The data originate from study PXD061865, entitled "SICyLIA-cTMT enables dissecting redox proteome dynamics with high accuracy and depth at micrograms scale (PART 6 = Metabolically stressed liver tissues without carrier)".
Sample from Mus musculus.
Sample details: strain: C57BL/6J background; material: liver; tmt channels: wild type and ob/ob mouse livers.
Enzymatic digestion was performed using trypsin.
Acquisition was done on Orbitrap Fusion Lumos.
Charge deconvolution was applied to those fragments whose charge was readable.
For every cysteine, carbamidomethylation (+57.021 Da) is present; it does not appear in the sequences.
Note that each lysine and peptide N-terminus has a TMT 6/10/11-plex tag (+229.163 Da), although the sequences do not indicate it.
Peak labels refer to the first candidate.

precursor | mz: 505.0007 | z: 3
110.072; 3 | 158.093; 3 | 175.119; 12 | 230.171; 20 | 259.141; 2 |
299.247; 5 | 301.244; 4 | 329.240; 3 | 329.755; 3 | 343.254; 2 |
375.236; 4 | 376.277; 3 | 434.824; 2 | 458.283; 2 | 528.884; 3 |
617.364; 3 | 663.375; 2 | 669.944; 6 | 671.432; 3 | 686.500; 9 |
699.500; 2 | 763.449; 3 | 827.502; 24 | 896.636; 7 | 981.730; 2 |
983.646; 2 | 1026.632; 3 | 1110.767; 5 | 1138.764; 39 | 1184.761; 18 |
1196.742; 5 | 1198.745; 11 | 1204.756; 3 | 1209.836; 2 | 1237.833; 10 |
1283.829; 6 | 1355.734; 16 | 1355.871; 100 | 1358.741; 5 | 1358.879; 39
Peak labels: 175.12 -> y1 | 375.24 -> y3 | 617.36 -> y5 | 827.50 -> y7 | 1184.76 -> y8 | 329.24 -> b1 | 686.50 -> b2 | 896.64 -> b4 | 1138.76 -> b6 | 1237.83 -> b7 | 669.94 -> b8^2+ | 158.09 -> y1-NH3 | 259.14 -> y2-NH3 | 301.24 -> a1 | 1110.77 -> a6 | 1209.84 -> a7 | 230.17 -> tag ion
Suggested sequence: VKPLLQ[Deamidated]VTR (98%)
Modified residues: deamidation on Q6
Theoretical neutral mass: 1511.9805 Da
Matched intensity: 44%
Measured neutral mass: 1511.980 Da
Residues whose order the peaks leave open: P3-L4, L5-Q6